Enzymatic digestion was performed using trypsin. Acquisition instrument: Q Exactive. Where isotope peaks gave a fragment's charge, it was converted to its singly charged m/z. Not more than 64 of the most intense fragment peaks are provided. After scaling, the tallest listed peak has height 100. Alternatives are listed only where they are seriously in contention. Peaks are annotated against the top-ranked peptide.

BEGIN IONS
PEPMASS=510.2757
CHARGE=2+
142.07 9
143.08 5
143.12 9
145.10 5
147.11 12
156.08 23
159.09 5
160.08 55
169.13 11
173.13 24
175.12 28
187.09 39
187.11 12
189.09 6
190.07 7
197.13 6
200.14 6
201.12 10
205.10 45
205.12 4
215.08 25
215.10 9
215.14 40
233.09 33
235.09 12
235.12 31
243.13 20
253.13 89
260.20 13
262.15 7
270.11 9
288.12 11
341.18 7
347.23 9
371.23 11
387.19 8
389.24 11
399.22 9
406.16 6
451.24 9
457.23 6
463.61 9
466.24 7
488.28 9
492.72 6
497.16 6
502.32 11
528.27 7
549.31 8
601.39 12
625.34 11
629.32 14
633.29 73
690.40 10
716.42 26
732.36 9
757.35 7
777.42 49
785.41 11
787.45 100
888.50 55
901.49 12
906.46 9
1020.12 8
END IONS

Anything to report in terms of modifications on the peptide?
No.

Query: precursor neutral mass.
The value is 1018.537 Da, the product of (m/z − 1.00728) and 2.

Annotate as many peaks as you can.
147.11 (y1), 260.20 (y2), 389.24 (y3), 502.32 (y4), 601.39 (y5), 716.42 (y6), 787.45 (y7), 888.50 (y8), 233.09 (b2), 371.23 (y3-H2O), 215.08 (b2-H2O), 205.10 (a2), 270.11 (int. TAD-H2O), 288.12 (int. TAD), 387.19 (int. TADV), 457.23 (int. DVIE)

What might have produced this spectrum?
  MTADVIELK: 99%